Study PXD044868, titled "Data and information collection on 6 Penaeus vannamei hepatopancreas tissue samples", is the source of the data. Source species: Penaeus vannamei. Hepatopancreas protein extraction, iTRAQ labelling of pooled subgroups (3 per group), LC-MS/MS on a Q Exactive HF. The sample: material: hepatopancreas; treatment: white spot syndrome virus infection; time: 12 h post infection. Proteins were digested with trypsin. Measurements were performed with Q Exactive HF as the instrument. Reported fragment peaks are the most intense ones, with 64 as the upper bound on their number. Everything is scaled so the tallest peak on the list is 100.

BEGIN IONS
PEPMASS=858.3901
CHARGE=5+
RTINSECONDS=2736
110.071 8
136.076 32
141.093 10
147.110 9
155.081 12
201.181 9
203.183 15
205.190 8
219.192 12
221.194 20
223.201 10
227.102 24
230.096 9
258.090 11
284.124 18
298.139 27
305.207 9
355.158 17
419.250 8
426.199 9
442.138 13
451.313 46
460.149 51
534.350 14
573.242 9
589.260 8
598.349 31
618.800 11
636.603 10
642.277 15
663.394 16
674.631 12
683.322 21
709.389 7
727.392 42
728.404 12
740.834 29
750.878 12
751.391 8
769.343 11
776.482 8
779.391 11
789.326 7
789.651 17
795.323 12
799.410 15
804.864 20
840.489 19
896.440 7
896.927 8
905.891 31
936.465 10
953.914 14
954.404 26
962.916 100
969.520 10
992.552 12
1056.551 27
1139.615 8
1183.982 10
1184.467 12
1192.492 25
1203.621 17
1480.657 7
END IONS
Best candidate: [+304.2054]-NWGHHWNEN[+0.9840]GASDNPC[+57.0215]SDIYAGPEAFSEIEM[+15.9949]K[+304.2054]
Reliability: 99%
Other candidates: none close
Mods: an iTRAQ 8-plex tag on the N-terminus, deamidation on N9, carbamidomethylation on C16, oxidation on M31 and an iTRAQ 8-plex tag on K32; Chemical formula: C172[13C]14H267N49[15N]2O62S2; Monoisotopic mass: 4286.9159 Da; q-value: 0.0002; Order taken from the database: W2-H4, W6-N7, S12-D13, C16-D18, Y20-A21, P23-A25, E28-I29
Identified fragments: 451.313 y(1); 598.349 y(2); 727.392 y(3); 969.520 y(5); 1056.551 y(6); 1203.621 y(7); 750.878 y(10)^2+; 779.391 y(11)^2+; 896.440 y(13)^2+; 419.250 b(1); 799.410 b(4); 936.465 b(5); 618.800 b(7)^2+; 683.322 b(8)^2+; 1480.657 b(9); 740.834 b(9)^2+; 769.343 b(10)^2+; 804.864 b(11)^2+; 905.891 b(13)^2+; 962.916 b(14)^2+; 642.277 b(14)^3+; 674.631 b(15)^3+; 1192.492 b(18)^2+; 795.323 b(18)^3+; 534.350 y(2)-64; 663.394 y(3)-64; 709.389 y(3)-18; 776.482 y(4)-64; 992.552 y(6)-64; 1139.615 y(7)-64; 953.914 b(14)-18^2+; 954.404 b(14)-17^2+; 1183.982 b(18)-17^2+; 155.081 internal GP; 227.102 internal PE; 230.096 internal PC[+57.0215]-28; 258.090 internal PC[+57.0215]; 284.124 internal GPE; 298.139 internal PEA; 355.158 internal AGPE; 460.149 internal PC[+57.0215]SD; 110.071 immonium H; 136.076 immonium Y